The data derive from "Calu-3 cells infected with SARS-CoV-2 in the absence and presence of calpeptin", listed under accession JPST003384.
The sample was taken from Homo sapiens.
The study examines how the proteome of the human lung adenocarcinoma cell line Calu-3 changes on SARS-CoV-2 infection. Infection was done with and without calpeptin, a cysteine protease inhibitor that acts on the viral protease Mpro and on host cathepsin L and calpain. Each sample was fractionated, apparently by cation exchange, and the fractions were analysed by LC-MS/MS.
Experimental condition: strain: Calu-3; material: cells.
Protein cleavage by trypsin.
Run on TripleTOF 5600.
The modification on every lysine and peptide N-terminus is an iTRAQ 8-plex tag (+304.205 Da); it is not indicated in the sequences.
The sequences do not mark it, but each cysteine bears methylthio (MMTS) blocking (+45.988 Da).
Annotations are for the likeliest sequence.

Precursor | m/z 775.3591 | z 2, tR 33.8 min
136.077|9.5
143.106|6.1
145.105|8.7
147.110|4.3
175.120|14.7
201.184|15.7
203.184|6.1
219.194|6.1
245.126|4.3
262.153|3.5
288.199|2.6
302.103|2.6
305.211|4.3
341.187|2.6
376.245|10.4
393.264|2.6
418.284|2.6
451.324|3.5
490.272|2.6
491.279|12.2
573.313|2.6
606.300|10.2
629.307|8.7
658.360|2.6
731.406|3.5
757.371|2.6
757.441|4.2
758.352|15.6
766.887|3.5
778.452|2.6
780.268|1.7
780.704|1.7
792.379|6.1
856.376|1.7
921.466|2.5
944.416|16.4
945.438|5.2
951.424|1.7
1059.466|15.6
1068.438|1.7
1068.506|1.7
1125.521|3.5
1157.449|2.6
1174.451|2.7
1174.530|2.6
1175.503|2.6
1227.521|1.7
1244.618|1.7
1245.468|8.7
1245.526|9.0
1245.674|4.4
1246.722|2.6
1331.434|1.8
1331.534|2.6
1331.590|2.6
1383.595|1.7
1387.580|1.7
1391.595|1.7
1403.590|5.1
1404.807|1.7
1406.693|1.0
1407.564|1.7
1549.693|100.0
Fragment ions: y8 = 944.416, y6 = 758.352, y1 = 175.120, b2 = 491.279, b1 = 376.245, b3 = 606.300, Y immonium = 136.077, y5 = 629.307, b5 = 792.379, y2-NH3 = 245.126, b8 = 1125.521, y2 = 262.153, y10 = 1174.451, y10-NH3 = 1157.449
Proposed sequence: ADDADEFGYSR
How sure: very high
Mods: only the fixed ones
Elemental formula: C59[13C]7H96N17[15N]O25
Explained intensity: 30%
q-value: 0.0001
Species: Homo sapiens
Order taken from the database: A4-D5, F7-G8